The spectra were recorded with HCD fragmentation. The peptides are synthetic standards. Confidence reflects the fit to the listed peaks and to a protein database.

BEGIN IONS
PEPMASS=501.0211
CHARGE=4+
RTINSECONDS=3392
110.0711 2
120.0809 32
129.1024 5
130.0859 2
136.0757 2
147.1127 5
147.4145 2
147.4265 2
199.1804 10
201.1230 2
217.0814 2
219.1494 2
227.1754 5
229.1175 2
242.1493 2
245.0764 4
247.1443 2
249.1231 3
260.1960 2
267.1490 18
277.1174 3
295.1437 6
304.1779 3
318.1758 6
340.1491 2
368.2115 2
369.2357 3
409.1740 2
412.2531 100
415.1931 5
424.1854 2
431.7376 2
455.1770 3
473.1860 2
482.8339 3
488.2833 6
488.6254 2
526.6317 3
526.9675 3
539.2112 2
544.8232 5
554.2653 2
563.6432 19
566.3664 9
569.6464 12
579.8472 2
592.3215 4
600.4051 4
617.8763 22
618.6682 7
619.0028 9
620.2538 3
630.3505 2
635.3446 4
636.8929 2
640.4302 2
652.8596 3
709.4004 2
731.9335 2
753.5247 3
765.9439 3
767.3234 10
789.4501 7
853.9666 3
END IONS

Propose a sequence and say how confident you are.
FFEDLDPRLMHVGALLK
ID confidence: secure

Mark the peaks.
| m/z | ion |
|---|---|
| 110.0711 | immonium H |
| 120.0809 | immonium F |
| 129.1024 | y(1)-H2O+ |
| 130.0859 | y(1)-NH3+ |
| 147.1127 | y(1)+ |
| 199.1804 | internal-LL-CO |
| 201.1230 | internal-DL-CO |
| 217.0814 | internal-ED-CO |
| 227.1754 | internal-LL |
| 229.1175 | internal-DL |
| 242.1493 | internal-GAL |
| 245.0764 | internal-ED |
| 249.1231 | internal-FE-CO |
| 260.1960 | y(2)+ |
| 267.1490 | a(2)+ |
| 277.1174 | internal-FE |
| 295.1437 | b(2)+ |
| 369.2357 | y(7)++ |
| 412.2531 | y(11)+++ |
| 424.1854 | b(3)+ |
| 473.1860 | internal-EDLD |
| 526.6317 | y(14)+++ |
| 526.9675 | y(14)+++ isotope |
| 539.2112 | b(4)+ |
| 569.6464 | y(15)+++ |
| 600.4051 | y(6)+ |
| 617.8763 | y(11)++ |
| 618.6682 | y(16)+++ |
| 619.0028 | y(16)+++ isotope |
| 635.3446 | internal-PRLMH |
| 731.9335 | y(13)++ |
| 767.3234 | b(6)+ |
| 789.4501 | y(14)++ |
| 853.9666 | y(15)++ |

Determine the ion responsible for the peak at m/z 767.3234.
At m/z 767.3234 the ion is b(6)+, which denotes the first 6 residues (FFEDLD), charge 1+.

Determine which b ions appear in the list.
b2, b3, b4 and b6.

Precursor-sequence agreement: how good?
Taking 501.0211 as the calculated m/z, the error equals 0.0 ppm.

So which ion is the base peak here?
m/z 412.2531: y(11)+++, the last 11 residues (PRLMHVGALLK), charge 3+.